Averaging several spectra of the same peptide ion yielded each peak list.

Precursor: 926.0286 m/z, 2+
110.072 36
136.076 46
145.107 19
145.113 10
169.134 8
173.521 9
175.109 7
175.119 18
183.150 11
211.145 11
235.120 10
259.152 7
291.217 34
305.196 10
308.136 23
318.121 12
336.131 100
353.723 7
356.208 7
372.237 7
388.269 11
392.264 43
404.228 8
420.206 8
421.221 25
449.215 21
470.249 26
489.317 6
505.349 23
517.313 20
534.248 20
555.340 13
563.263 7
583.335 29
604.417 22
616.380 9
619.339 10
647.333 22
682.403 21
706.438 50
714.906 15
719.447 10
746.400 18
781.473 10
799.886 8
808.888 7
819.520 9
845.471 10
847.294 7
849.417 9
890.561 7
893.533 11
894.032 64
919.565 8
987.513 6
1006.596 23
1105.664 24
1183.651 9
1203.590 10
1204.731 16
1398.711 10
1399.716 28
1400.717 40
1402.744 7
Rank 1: [iTRAQ4plex]-M[Oxidation]GANIVVSSLDVITK[iTRAQ4plex]
Certainty: 99%
Modified residues: an iTRAQ 4-plex tag on the N-terminus, oxidation on M1 and an iTRAQ 4-plex tag on K15; Formula: C75[13C]6H143N19[15N]2O25S; Monoisotopic mass: 1850.0427 Da; Order not fixed by the main ion series: M1-A3, S9-L10
Interpreted peaks:
* 145.107 = intact tag
* 291.217 = y1
* 356.208 = b3-64
* 392.264 = y2
* 420.206 = b3
* 470.249 = b4-64
* 505.349 = y3
* 534.248 = b4
* 583.335 = b5-64
* 604.417 = y4
* 619.339 = a5
* 647.333 = b5
* 682.403 = b6-64
* 719.447 = y5
* 746.400 = b6
* 781.473 = b7-64
* 845.471 = b7
* 894.032 = precursor-64^2
* 919.565 = y7
* 1006.596 = y8
* 1105.664 = y9
* 1183.651 = b11-64
* 1204.731 = y10

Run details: The sample was obtained from Plasmodium falciparum. For these spectra the fragmentation method was HCD.